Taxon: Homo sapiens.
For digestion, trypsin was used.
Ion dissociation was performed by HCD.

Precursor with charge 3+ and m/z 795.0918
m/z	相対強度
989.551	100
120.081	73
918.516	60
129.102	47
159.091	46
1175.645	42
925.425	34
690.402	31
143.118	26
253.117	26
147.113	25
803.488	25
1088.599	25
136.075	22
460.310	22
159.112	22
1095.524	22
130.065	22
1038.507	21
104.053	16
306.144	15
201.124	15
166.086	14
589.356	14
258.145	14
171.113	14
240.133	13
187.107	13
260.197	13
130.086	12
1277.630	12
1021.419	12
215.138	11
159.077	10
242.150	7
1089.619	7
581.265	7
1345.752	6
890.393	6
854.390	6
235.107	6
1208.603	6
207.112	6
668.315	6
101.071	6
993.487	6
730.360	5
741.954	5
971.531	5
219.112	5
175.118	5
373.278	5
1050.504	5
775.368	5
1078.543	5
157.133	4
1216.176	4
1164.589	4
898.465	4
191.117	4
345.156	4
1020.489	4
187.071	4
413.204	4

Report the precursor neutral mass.
Taking the proton mass 1.00728 off the m/z and then multiplying by 3 gives 2382.254 Da.

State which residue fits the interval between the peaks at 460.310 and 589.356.
The spacing of 129.046 matches glutamate (E), whose residue mass is 129.043.

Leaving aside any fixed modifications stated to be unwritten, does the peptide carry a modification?
No modification to report.

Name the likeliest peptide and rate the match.
MKGYTSWAIGLSVADLTESILK [high, 99%]

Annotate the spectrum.
104.053	imm(M)
129.102	y1-H2O
130.086	y1-NH3
136.075	imm(Y)
143.118	IG-CO internal
147.113	y1
159.077	AD-CO internal
159.091	imm(W)
159.112	SV-CO internal
171.113	IG internal
187.071	AD internal
187.107	SV internal
201.124	LS internal
215.138	LT internal
240.133	GLS-H2O internal
242.150	AIG internal
258.145	GLS internal
260.197	y2
345.156	SWA internal
373.278	y3
460.310	y4
581.265	b5
589.356	y5
668.315	b6
690.402	y6
803.488	y7
854.390	b7
918.516	y8
925.425	b8
971.531	y9-H2O
989.551	y9
1020.489	b9-H2O
1038.507	b9
1088.599	y10
1095.524	b10
1175.645	y11
1208.603	b11
1277.630	b12-H2O
1345.752	y13

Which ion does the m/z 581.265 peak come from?
The ion at m/z 581.265 is b5, corresponding to the first 5 residues (MKGYT), charge 1+.